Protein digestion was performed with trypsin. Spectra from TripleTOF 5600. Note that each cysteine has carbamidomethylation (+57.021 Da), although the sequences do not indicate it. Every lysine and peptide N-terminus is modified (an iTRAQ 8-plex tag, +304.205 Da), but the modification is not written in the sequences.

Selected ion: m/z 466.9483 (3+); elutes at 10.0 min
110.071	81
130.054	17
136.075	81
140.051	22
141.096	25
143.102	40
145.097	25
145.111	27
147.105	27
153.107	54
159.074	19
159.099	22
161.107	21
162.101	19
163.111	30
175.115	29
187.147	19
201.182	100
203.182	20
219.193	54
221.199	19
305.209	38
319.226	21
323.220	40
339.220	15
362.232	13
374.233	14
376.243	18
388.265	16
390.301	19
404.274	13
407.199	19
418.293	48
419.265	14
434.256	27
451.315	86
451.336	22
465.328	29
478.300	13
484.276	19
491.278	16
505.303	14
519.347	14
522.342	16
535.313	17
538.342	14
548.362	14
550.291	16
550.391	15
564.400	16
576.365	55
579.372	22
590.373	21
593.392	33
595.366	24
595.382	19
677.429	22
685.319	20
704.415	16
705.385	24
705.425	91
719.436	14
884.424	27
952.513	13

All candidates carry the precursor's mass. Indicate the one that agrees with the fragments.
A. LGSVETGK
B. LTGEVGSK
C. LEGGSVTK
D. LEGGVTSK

The answer is B, LTGEVGSK. Matched b and y ion counts: 3 for A, 7 for B, 3 for C and 4 for D.

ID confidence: fairly high, 95%
Peak labels: {"y1+": 451.315, "y2+": 538.342, "y3+": 595.366, "y7++": 491.278, "b1+": 418.293, "b2+": 519.347, "b3+": 576.365, "a1+": 390.301, "a3+": 548.362, "tag ion": 305.209}